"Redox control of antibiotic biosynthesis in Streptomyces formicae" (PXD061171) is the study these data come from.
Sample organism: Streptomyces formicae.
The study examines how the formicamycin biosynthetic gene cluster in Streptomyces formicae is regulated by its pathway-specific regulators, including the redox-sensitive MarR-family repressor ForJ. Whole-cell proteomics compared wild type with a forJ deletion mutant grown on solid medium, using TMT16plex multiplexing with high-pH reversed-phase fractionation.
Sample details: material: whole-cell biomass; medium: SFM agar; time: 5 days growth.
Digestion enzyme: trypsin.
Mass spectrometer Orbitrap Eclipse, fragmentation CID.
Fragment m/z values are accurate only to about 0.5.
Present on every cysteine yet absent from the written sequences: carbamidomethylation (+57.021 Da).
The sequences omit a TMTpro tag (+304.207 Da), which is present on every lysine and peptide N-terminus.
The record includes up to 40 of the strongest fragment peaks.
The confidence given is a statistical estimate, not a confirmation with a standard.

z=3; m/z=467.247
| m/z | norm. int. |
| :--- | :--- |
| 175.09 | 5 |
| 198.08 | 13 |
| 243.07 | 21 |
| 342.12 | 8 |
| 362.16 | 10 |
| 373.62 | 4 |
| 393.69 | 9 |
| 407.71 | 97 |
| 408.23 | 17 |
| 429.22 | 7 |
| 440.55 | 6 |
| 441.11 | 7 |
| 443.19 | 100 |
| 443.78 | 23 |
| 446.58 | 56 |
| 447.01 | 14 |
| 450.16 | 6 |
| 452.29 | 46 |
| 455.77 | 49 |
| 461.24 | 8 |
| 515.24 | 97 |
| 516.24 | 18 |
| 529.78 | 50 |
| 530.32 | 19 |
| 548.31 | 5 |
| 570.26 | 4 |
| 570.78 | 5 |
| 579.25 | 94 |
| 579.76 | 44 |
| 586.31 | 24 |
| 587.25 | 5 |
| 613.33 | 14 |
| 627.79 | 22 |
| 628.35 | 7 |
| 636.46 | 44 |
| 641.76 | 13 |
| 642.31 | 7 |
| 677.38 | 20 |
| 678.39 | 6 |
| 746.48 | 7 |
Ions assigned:
- 175.09: y1 +R
- 515.24: y5
- 586.31: y6 +A
- 362.16: y7(2+) +H
- 548.31: b3 +TAA
- 677.38: b4 +E
- 407.71: b5(2+) +H
- 443.19: b6(2+) +A
- 613.33: b10(2+)
- 530.32: b3-H2O
- 516.24: y5 13C
- 587.25: y6 13C
- 678.39: b4 13C
First choice: TAAEHAPAGDR 0.99
Modifications: only the fixed ones
Elemental formula: C52[13C]7H95N17[15N]2O20
Backbone bonds with an ion: 5 of 10
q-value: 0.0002
Protein's organism: Streptomyces formicae